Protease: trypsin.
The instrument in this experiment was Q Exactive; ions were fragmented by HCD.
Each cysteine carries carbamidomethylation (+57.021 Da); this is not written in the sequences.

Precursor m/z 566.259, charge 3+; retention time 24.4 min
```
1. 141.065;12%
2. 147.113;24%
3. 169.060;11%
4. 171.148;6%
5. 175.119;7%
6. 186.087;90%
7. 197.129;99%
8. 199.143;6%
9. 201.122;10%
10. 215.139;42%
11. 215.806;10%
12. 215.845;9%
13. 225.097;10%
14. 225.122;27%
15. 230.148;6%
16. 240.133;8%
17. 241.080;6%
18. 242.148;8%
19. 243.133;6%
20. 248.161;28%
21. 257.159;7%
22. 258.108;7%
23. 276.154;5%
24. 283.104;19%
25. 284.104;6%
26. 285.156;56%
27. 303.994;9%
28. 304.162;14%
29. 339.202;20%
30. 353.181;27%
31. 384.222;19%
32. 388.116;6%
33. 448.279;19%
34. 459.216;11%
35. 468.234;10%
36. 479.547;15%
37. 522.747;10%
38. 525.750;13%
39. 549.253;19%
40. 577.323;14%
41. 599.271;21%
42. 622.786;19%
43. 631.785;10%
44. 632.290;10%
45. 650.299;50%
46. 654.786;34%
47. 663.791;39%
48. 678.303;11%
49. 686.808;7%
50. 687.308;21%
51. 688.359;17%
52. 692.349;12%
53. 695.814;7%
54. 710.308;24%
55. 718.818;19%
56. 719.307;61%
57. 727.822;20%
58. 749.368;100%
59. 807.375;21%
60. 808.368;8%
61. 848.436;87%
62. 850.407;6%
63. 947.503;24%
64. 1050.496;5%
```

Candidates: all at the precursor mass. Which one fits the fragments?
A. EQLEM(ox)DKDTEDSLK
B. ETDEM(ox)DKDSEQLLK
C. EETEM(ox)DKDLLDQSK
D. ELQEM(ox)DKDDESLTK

Answer: D
Matched b and y ions per candidate: 9 for A, 1 for B, 1 for C and 13 for D.

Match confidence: 99%
Peak annotations:
147.113  y1 +K
248.161  y2 +T
448.279  y4 +SL
577.323  y5 +E
692.349  y6 +D
807.375  y7 +D
468.234  y8(2+) +K
1050.496  y9 +D
525.750  y9(2+)
599.271  y10(2+) +M(ox)
663.791  y11(2+) +E
727.822  y12(2+) +Q
243.133  b2 +EL
230.148  y2-H2O
654.786  y11-H2O(2+)
718.818  y12-H2O(2+)
719.307  y12-NH3(2+)
225.122  b2-H2O
353.181  b3-H2O
215.139  a2
Probable co-eluting peptide: ANVVVTGEESK [z=2] - b2 186.087, b3 285.156, b4 384.222, y5 549.253, y6 650.299, y7 749.368, y8 848.436, y9 947.503